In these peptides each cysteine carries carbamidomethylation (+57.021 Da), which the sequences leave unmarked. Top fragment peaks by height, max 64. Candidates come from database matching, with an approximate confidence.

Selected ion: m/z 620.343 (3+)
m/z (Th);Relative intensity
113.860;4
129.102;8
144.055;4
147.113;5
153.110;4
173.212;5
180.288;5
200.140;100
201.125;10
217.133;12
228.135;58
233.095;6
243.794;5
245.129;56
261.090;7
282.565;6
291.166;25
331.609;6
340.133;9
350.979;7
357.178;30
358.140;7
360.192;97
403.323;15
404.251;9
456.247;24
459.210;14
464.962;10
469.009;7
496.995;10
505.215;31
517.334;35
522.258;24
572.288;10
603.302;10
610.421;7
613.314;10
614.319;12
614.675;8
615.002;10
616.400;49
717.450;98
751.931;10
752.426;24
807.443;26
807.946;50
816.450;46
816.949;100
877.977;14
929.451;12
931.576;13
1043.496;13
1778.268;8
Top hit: NLEEKSDINVTVLIGSK
Match probability: 0.99
Close rivals: none found
Modifications: none
Formula: C80H139N21O29
Calculated monoisotopic mass: 1858.0048 Da
Bond coverage: 11 of 16
Species: Homo sapiens
Observed mass: 1858.007 Da
Peak annotations: 129.102 -> y(1)-H2O, 147.113 -> y(1), 200.140 -> a(2), 201.125 -> int(VT), 228.135 -> b(2), 291.166 -> y(3), 357.178 -> b(3), 404.251 -> y(4), 517.334 -> y(5), 522.258 -> b(9)(2+), 613.314 -> b(11)-H2O(2+), 614.319 -> b(5), 614.675 -> precursor-NH3(3+), 616.400 -> y(6), 717.450 -> y(7), 751.931 -> y(14)(2+), 807.443 -> y(15)-H2O(2+), 807.946 -> y(15)-NH3(2+), 816.450 -> y(15)(2+), 929.451 -> b(8), 1043.496 -> b(9)

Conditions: This sample is of Homo sapiens origin. Digested with trypsin. Fragmentation was carried out by HCD.